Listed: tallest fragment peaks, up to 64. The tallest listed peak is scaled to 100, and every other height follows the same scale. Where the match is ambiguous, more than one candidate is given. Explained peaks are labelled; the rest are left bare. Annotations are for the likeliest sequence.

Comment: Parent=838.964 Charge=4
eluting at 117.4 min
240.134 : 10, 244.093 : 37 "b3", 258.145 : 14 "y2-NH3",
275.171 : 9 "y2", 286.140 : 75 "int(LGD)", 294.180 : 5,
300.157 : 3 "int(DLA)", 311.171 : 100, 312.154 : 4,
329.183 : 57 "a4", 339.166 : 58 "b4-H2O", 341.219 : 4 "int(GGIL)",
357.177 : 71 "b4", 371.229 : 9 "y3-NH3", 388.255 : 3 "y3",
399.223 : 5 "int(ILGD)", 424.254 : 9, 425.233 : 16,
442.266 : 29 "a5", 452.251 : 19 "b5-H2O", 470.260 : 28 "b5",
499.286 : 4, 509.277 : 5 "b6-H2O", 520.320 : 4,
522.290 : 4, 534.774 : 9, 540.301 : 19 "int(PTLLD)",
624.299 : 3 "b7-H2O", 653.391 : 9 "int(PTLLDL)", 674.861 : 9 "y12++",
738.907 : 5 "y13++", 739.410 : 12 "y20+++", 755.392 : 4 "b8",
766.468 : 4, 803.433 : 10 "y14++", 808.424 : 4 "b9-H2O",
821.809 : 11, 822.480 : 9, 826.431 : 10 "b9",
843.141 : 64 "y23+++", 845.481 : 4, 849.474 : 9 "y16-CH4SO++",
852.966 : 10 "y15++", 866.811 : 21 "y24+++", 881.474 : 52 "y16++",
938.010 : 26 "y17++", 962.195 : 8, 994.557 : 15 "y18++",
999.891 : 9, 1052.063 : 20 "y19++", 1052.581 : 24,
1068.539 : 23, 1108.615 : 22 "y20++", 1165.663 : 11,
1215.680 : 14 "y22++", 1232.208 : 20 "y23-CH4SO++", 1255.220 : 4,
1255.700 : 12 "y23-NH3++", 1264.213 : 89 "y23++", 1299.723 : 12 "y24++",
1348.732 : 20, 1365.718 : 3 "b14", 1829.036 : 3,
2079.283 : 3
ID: EGGILGDLAPTLLDLLGVEKPKEM[Oxidation]TGTSLIQK [99%]
Elemental formula: C148H254N36O49S | Calculated mass: 3351.8211 Da | Bond coverage: 17 of 31 | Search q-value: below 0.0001 | Protein match: 2,3-bisphosphoglycerate-independent phosphoglycerate mutase (gpmI, P39773) | Protein's organism: Bacillus subtilis | Residues whose order the peaks leave open: E1-G3, G6-L8, T11-L12, P21-L29, Q31-K32

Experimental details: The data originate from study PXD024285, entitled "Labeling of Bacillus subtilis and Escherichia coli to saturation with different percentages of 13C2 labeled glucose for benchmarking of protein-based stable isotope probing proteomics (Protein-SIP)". Species listed for the study: Escherichia coli and Bacillus subtilis subsp. subtilis 6051-HGW. Digest: trypsin. Fragmentation was carried out by HCD, with Q Exactive Plus as the instrument.